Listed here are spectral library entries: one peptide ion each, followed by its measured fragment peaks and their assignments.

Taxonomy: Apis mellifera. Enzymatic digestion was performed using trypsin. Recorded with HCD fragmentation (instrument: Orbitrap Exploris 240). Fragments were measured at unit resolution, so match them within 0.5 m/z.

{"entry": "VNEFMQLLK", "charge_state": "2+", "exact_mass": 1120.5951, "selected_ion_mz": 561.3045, "data": [[110.08, 20], [120.18, 60, "imm(F)"], [127.23, 22], [129.22, 37, "y1-H2O"], [130.16, 52], [134.14, 19], [136.20, 26], [147.17, 74, "y1"], [159.18, 47], [169.18, 63], [171.19, 16], [175.25, 14], [185.19, 15], [186.16, 27, "a2"], [187.19, 17], [191.15, 22], [197.20, 57, "b2-NH3"], [199.23, 22], [201.20, 25], [214.20, 91, "b2"], [215.19, 21], [216.18, 25], [226.18, 21], [227.22, 20], [242.22, 26, "y2-H2O"], [244.15, 44], [249.24, 14], [260.24, 98, "y2"], [261.21, 18], [277.17, 19], [287.30, 26], [315.26, 15, "a3"], [326.21, 29, "b3-NH3"], [343.23, 24, "b3"], [346.29, 14], [355.25, 17, "y3-H2O"], [360.23, 17], [373.29, 100, "y3"], [374.26, 31, "y3 13C"], [377.18, 16], [390.20, 21, "y6++"], [391.23, 35], [407.28, 49], [408.22, 17], [427.21, 19], [430.21, 14], [445.25, 36], [446.28, 21], [484.37, 30], [501.39, 42, "y4"], [502.29, 16, "y4 13C"], [515.20, 17], [518.15, 15], [520.34, 18], [632.38, 69, "y5"], [633.38, 34, "y5 13C"], [649.37, 13], [779.48, 63, "y6"], [780.49, 31, "y6 13C"], [908.57, 44, "y7"], [909.62, 21, "y7 13C"], [1005.59, 13, "y8-NH3"], [1022.62, 38, "y8"], [1023.57, 15, "y8 13C"]]}
Est. probability: 99%

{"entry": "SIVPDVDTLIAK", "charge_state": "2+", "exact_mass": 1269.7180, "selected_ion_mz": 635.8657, "data": [[120.13, 23], [129.14, 12, "y1-H2O"], [130.16, 10], [136.16, 25], [147.16, 12, "y1"], [159.15, 6], [169.26, 9], [173.17, 99, "a2"], [173.53, 5], [174.17, 6], [175.14, 6], [183.23, 13, "b2-H2O"], [185.22, 11], [187.22, 6], [197.19, 8], [199.28, 9], [200.18, 5], [201.13, 100, "b2"], [202.14, 8], [211.17, 30], [213.17, 17], [215.12, 6], [217.11, 6], [218.24, 14, "y2"], [227.14, 7], [229.20, 11], [233.20, 7], [234.21, 8], [235.12, 7], [237.10, 9], [244.19, 7], [249.09, 6], [255.14, 5], [261.16, 9], [262.17, 6], [279.27, 6], [300.20, 6, "b3"], [312.17, 38], [313.21, 8], [324.26, 8], [326.25, 8], [331.26, 7, "y3"], [357.22, 5], [391.21, 5], [409.18, 8], [411.15, 7], [425.25, 9], [427.23, 24], [444.34, 6, "y4"], [486.26, 13, "y9++"], [486.74, 6], [494.40, 6, "b5-H2O"], [528.18, 9], [545.43, 8, "y5"], [613.37, 11], [623.31, 8], [641.41, 16], [642.44, 5], [660.41, 7, "y6"], [759.53, 12, "y7"], [874.56, 16, "y8"], [875.50, 8, "y8 13C"], [971.67, 31, "y9"], [972.60, 20, "y9 13C"]]}
Est. probability: 99%